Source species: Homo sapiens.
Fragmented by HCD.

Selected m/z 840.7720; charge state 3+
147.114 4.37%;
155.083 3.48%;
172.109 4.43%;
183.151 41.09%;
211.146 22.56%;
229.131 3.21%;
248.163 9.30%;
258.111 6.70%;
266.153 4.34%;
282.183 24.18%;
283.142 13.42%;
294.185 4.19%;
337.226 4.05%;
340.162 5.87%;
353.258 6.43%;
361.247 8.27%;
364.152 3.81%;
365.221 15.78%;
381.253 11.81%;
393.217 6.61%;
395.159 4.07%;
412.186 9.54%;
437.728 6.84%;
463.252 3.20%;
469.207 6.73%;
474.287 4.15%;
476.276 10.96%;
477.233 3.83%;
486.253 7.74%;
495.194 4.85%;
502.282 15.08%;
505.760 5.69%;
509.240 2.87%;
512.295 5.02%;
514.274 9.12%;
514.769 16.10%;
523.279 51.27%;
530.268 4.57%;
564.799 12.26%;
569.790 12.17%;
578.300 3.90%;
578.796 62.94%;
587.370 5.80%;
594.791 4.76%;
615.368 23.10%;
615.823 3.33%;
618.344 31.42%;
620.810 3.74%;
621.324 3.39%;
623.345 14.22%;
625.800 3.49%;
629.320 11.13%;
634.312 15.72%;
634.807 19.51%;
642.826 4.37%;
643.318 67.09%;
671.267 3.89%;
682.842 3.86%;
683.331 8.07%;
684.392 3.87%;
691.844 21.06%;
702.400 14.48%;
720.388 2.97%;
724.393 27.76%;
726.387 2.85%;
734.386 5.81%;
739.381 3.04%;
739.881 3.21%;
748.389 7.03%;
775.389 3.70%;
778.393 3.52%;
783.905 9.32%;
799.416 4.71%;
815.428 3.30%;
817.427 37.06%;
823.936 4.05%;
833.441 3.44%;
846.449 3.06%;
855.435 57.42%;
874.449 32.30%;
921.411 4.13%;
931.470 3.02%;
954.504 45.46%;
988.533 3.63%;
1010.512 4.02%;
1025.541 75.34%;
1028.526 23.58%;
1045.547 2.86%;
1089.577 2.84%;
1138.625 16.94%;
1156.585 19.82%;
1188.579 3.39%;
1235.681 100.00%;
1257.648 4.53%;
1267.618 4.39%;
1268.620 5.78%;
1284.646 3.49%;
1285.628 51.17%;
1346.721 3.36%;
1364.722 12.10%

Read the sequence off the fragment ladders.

The precursor m/z of 840.7720 at charge 3+ translates to a neutral mass of 2519.294 Da.

y series, read from the C-terminus, starting from water plus a proton (19.018):
y1 147.114: +128.096 = K
y2 248.163: +101.049 = T
y3 361.247: +113.084 = L/I
y4 476.276: +115.029 = D
y5 623.345: +147.069 = F
y6 724.393: +101.048 = T
y7 855.435: +131.042 = M
y8 954.504: +99.069 = V
y9 1025.541: +71.037 = A
y10 1138.625: +113.084 = L/I
y11 1235.681: +97.056 = P
y12 1364.722: +129.041 = E
Remaining mass between the last y ion and MH+: 1155.58 = a gap, left open

The b ions, taken from the N-terminus, build up from a proton (1.007):
b? 266.153: +265.146 = perhaps H + K (order unknown)
b? 365.221: +99.068 = V
b? 502.282: +137.061 = H
b? 615.368: +113.086 = L/I
b? 702.400: +87.032 = S
b? 817.427: +115.027 = perhaps D
b? 874.449: +57.022 = G
b? 1028.526: +154.077 = perhaps G + P (order unknown)
b? 1156.585: +128.059 = Q
b? 1285.628: +129.043 = E

The steps fix [265.146]VHLS[115.027]G[154.077]QEPLAVMTFDLTK, where a mass stands for residues that they leave open. Mass does not tell L from I, so L stands for either.

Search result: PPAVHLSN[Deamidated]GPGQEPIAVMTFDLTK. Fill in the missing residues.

PPA accounts for the 265.146 gap (calc. 265.143).
N[Deamidated] accounts for the 115.027 gap (calc. 115.027).
PG accounts for the 154.077 gap (calc. 154.074).
The whole peptide comes to 2519.273 Da, against 2519.294 measured.

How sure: 99%
Annotated peaks: y11 1235.681, y9 1025.541, b13^2 643.318, b12^2 578.796, y7 855.435, b13 1285.628, y8 954.504, internal PI-CO 183.151, b8 817.427, b9 874.449, y11^2 618.344, y6 724.393, internal PIA 282.183, b11 1028.526, b6 615.368, internal PI 211.146, b14^2 691.844, b12 1156.585, b13-NH3^2 634.807, y10 1138.625, b11^2 514.769, b4 365.221, b13-H2O^2 634.312, b5 502.282, b7 702.400, y5 623.345, internal PGQ 283.142, b12-H2O^2 569.790, y12 1364.722, internal PIAV 381.253, y4 476.276, internal PGQE 412.186, b16^2 783.905, y2 248.163, y3 361.247, b14-NH3^2 683.331, b10^2 486.253, b15^2 748.389, b9^2 437.728, internal QE 258.111, internal GPGQ 340.162, a6 587.370, b13-H2O M+1 1268.620, b11-H2O^2 505.760, internal PIAVM 512.295, internal MTFD 495.194, b8-H2O 799.416, b13-H2O 1267.618, y1 147.114, b3 266.153, a5 474.287, a4 337.226, y15^2 823.936, b11-H2O 1010.512, b7-H2O 684.392, b14-H2O^2 682.842, internal TFD 364.152, b16-NH3^2 775.389, internal GP 155.083, b17^2 833.441, y12-H2O 1346.721, y15-NH3^2 815.428, b15-NH3^2 739.881, a9 846.449, b15-H2O^2 739.381, internal PGQEP 509.240